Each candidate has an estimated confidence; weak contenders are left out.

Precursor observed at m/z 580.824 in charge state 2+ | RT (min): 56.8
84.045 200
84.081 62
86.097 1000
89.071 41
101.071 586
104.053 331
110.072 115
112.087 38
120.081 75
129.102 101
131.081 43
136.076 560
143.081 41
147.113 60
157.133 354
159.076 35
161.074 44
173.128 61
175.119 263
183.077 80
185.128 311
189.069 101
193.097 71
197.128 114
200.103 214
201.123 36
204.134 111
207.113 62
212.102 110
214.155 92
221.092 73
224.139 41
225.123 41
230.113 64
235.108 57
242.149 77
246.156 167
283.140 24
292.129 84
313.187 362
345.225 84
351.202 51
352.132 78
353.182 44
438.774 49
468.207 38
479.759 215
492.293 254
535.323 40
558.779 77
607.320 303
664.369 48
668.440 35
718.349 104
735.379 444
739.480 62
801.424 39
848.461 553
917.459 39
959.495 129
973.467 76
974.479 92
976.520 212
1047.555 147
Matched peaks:
- y1+ +R, 175.119
- y2+ +A, 246.156
- y3+ +V, 345.225
- y4+ +F, 492.293
- y5+ +D, 607.320
- y6+ +Q, 735.379
- y7+ +L, 848.461
- y8+ +Q, 976.520
- y9+ +A, 1047.555
- b2+ +IA, 185.128
- b3+ +Q, 313.187
- y6-NH3+, 718.349
- y8-NH3+, 959.495
- y8-H2O++, 479.759
- a2+, 157.133
- AQ internal, 200.103
- QL-CO internal, 214.155
- QL internal, 242.149
- imm Q-NH3, 84.045
- imm L/I, 86.097
- imm Q, 101.071
- imm R-NH3, 112.087
- imm F, 120.081
Candidate: IAQLQDFVAR
Chance of being right: 0.99
Other candidates: -
Mods: none | Elemental formula: C52H85N15O15 | Calculated mass: 1159.6350 Da | Intensity explained: 65% | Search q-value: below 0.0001 | Source protein: Probable ATP-binding protein YbiT (MXAN_4586, Q1D3L9) | Neutral mass: 1159.633 Da
Further peaks fit a co-eluting peptide: MGYAASALGNHELAFGK (3+, m/z 579.62): y1+ 147.113, b2+ 189.069, y2+ 204.134, y3+ 351.202, b3+ 352.132, y5+ 535.323, y6+ 664.369, y7+ 801.424

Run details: This one is from Myxococcus xanthus DK 1622. Conditions of this sample: strain: DK1622 derivative. Enzyme: trypsin. Instrument: Q Exactive.